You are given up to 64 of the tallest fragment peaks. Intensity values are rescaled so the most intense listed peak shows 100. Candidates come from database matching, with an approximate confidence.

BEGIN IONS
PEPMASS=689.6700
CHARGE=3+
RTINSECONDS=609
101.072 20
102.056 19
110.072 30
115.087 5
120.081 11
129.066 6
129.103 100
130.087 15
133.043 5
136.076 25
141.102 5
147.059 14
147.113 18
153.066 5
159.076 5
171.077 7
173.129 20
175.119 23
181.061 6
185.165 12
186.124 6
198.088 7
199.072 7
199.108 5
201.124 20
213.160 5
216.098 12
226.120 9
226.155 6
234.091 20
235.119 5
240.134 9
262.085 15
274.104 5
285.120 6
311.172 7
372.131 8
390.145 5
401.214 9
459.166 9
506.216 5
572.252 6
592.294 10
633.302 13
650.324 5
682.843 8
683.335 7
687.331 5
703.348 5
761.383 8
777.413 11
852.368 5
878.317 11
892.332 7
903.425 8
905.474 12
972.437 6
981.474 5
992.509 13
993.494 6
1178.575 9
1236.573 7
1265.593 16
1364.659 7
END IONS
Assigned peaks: 101.072: immonium Q; 102.056: immonium E; 129.103: y1-H2O; 130.087: y1-NH3; 147.059: a1; 147.113: y1; 198.088: internal SGA-H2O; 216.098: internal SGA; 234.091: a2; 262.085: b2; 274.104: internal SGE; 372.131: b3-H2O; 390.145: b3; 459.166: b4-H2O; 572.252: b5-H2O; 592.294: y5; 633.302: y13^2; 682.843: y14^2; 703.348: b6; 777.413: y7; 905.474: y9; 992.509: y10; 1178.575: y12; 1265.593: y13; 1364.659: y14
Best match: (+43.01)-MSQSIIVSGESGAGKTENTK
Match probability: 0.99
Mods: carbamylation on the N-terminus
Chemical formula: C83H143N25O34S
Cleavages seen: 10 of 19
Source protein: Unconventional myosin-VI (MYO6, Q9UM54)
Species: Homo sapiens
Observed mass: 2065.988 Da
Stretches of unproven order: M1-S2, S4-I6, G9-E10, G12-A13, G14-K15, T16-T19

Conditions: Taxonomy: Homo sapiens. Experimental condition: strain: ZR-75-1; material: cultured breast cancer cells; health: breast carcinoma cell line; method: label-free LC-MS/MS, Q Exactive. Digestion: trypsin. Method used for fragmentation: HCD.